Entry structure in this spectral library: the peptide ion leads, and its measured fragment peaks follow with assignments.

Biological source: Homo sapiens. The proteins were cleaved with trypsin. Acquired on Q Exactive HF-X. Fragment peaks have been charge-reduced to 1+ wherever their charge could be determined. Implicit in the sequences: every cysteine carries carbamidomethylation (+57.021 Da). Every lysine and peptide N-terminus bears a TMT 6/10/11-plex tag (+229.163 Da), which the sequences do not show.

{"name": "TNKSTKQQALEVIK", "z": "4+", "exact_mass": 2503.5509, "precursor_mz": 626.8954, "peak_list": [[2504.554, 55, "parent+"], [2487.545, 4], [2348.443, 40], [2331.422, 4], [2195.326, 5], [2189.306, 5], [2016.212, 6, "b12+"], [1917.142, 19, "b11+"], [1889.146, 3, "a11+"], [1878.038, 100], [1861.018, 2], [1834.014, 4], [1788.103, 10, "b10+"], [1762.023, 5], [1760.104, 3, "a10+"], [1720.913, 48], [1704.894, 5], [1702.896, 3], [1675.014, 13, "b9+"], [1648.875, 6], [1647.019, 7, "a9+"], [1630.973, 3], [1603.977, 15, "b8+"], [1590.841, 3], [1575.981, 5, "a8+"], [1567.801, 2], [1563.781, 2], [1562.850, 3], [1533.848, 39], [1499.836, 2], [1475.918, 4, "b7+"], [1446.849, 5], [1429.807, 8], [1377.726, 11], [1318.792, 2], [1316.770, 4], [1298.759, 2], [1215.721, 6], [1143.680, 19], [1096.661, 3], [1028.652, 3], [1020.497, 5], [1001.661, 2], [987.556, 3], [915.568, 3], [830.555, 7, "y5+"], [800.494, 2], [734.362, 17], [717.473, 5, "y4+"], [588.430, 6, "y3+"], [489.361, 9, "y2+"], [376.277, 12, "y1+"], [345.198, 38], [273.213, 6], [248.181, 11], [230.171, 31, "intact tag"], [214.064, 3], [188.160, 2], [186.153, 2], [176.160, 2], [175.119, 13], [173.150, 3], [133.043, 3], [110.071, 3]]}
How sure: 0.99

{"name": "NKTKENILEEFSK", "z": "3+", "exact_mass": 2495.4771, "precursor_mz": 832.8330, "peak_list": [[2496.494, 100, "parent+"], [2478.471, 11], [2452.468, 2], [2339.369, 2], [2324.354, 6], [2321.345, 7], [2267.327, 5], [2187.253, 6], [2182.235, 4], [2181.235, 2], [2139.236, 2], [2121.226, 2, "b12+"], [2034.193, 3, "b11+"], [1887.122, 9, "b10+"], [1796.026, 2, "y11+"], [1758.079, 9, "b9+"], [1730.089, 2, "a9+"], [1664.916, 21], [1629.037, 8, "b8+"], [1515.952, 11, "b7+"], [1510.796, 2], [1507.790, 4], [1487.955, 13, "a7+"], [1402.865, 21, "b6+"], [1374.872, 3, "a6+"], [1288.823, 6, "b5+"], [1260.828, 3, "a5+"], [1246.742, 2], [1208.677, 2, "y8+"], [1170.187, 34], [1159.780, 3, "b4+"], [1131.786, 2, "a4+"], [1078.602, 2], [981.549, 7, "y6+"], [868.464, 8, "y5+"], [801.524, 2], [739.421, 7, "y4+"], [701.474, 2, "b2+"], [610.378, 8, "y3+"], [586.341, 2], [473.257, 4], [472.297, 2], [463.309, 8, "y2+"], [376.277, 13, "y1+"], [344.214, 3, "b1+"], [343.255, 2], [312.179, 2], [230.171, 45, "intact tag"], [188.160, 3], [186.153, 2], [176.160, 3], [175.157, 2], [175.119, 3], [173.150, 4], [158.137, 4], [158.130, 2], [157.133, 2], [156.124, 4], [155.126, 4], [138.055, 2], [136.076, 2], [133.043, 2], [120.081, 2, "imm. F"], [110.072, 4]]}
How sure: 0.99

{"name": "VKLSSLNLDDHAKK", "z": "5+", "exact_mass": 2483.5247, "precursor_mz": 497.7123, "peak_list": [[2363.351, 6], [1988.303, 11], [1593.846, 6], [1543.913, 17, "b10+"], [1526.889, 6, "b10-NH3+"], [1491.969, 41], [1428.886, 14, "b9+"], [1398.812, 7, "y8+"], [1335.844, 15], [1309.742, 8], [1284.772, 11, "y7+"], [1258.683, 6], [1210.608, 10], [1200.774, 75, "b7+"], [1182.609, 7], [1172.780, 12, "a7+"], [1171.686, 36, "y6+"], [1164.207, 6], [1153.679, 7, "y6-H2O+"], [1149.619, 14], [1086.731, 43, "b6+"], [1073.548, 8], [1058.736, 29, "a6+"], [1056.659, 36, "y5+"], [1038.647, 6, "y5-H2O+"], [1016.569, 6], [1009.621, 10], [981.626, 8], [973.648, 100, "b5+"], [955.636, 19, "b5-H2O+"], [945.652, 30, "a5+"], [941.632, 72, "y4+"], [896.538, 16], [886.615, 35, "b4+"], [868.605, 7, "b4-H2O+"], [804.572, 81, "y3+"], [799.583, 10, "b3+"], [733.535, 29, "y2+"], [686.498, 15, "b2+"], [654.361, 5], [649.454, 8], [647.445, 7], [635.348, 6], [588.431, 6], [580.365, 8], [489.361, 6], [488.666, 6], [482.309, 8], [468.138, 10], [433.298, 7], [431.157, 7], [426.127, 12], [386.296, 6], [376.277, 31, "y1+"], [253.094, 9, "internal DH"], [248.181, 7], [230.171, 80, "intact tag"], [214.636, 6], [181.098, 6], [175.119, 20], [159.092, 11], [136.076, 24], [120.081, 17], [110.071, 75, "imm. H"]]}
How sure: 0.99

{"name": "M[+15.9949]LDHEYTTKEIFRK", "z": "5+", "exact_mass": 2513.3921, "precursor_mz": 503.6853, "peak_list": [[1910.096, 15, "y11+"], [1773.037, 71, "y10+"], [1755.026, 10, "y10-H2O+"], [1643.993, 84, "y9+"], [1617.918, 23], [1509.848, 9], [1486.869, 28], [1480.928, 27, "y8+"], [1429.882, 30], [1415.776, 9], [1411.871, 73], [1393.864, 6], [1379.879, 6, "y7+"], [1310.769, 81], [1293.743, 16], [1286.736, 15], [1254.744, 12], [1195.741, 16], [1084.709, 6], [1067.684, 23], [1039.689, 7], [1006.512, 8], [954.598, 100], [926.604, 39], [899.590, 11], [855.600, 17], [818.487, 6], [817.540, 39], [807.422, 13, "b5-CH4SO+"], [792.532, 13, "y4+"], [789.544, 8], [742.378, 7, "b4+"], [714.382, 14, "a4+"], [703.458, 6], [686.499, 9], [678.379, 25, "b4-CH4SO+"], [662.417, 13, "y3-NH3+"], [660.369, 8], [650.384, 12], [632.374, 9], [626.337, 6], [605.319, 10, "b3+"], [604.388, 23], [586.378, 6], [557.279, 8], [541.320, 60, "b3-CH4SO+"], [491.288, 6], [489.361, 6], [487.309, 11], [486.326, 7], [475.345, 31], [463.307, 7], [377.207, 7, "b1+"], [376.277, 65, "y1+"], [313.208, 6], [288.204, 13], [230.171, 77, "intact tag"], [214.575, 6], [175.119, 12], [136.076, 18, "imm. Y"], [120.081, 14, "imm. F"], [110.072, 96, "imm. H"], [102.055, 12, "imm. E"], [101.071, 8]]}
How sure: 0.99